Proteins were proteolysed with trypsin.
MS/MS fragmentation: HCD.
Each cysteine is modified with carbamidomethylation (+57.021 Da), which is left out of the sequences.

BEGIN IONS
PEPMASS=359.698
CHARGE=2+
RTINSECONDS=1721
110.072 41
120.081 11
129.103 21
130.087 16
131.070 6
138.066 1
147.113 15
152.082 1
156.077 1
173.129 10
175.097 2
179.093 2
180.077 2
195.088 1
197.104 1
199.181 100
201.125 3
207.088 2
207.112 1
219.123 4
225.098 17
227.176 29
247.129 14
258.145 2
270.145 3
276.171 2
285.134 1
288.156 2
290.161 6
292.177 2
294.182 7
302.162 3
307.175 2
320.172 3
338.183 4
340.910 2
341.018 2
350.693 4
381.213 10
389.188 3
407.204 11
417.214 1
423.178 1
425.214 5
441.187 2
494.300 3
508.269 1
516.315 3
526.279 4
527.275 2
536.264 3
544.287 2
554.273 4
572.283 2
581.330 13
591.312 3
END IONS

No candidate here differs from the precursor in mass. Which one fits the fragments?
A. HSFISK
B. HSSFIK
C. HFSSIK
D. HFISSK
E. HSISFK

Which one? E, HSISFK. Per candidate, the matched b and y ions number 5 for A, 5 for B, 4 for C, 4 for D and 9 for E.

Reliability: firm
Fragment ions: 147.113 (y1), 294.182 (y2), 381.213 (y3), 494.300 (y4), 581.330 (y5), 225.098 (b2), 338.183 (b3), 425.214 (b4), 572.283 (b5), 129.103 (y1-H2O), 130.087 (y1-NH3), 276.171 (y2-H2O), 207.088 (b2-H2O), 320.172 (b3-H2O), 407.204 (b4-H2O), 554.273 (b5-H2O), 197.104 (a2), 544.287 (a5), 350.693 (prec-H2O++), 173.129 (SI-CO internal), 201.125 (SI internal), 270.145 (SIS-H2O internal), 288.156 (SIS internal), 110.072 (imm. H), 120.081 (imm. F)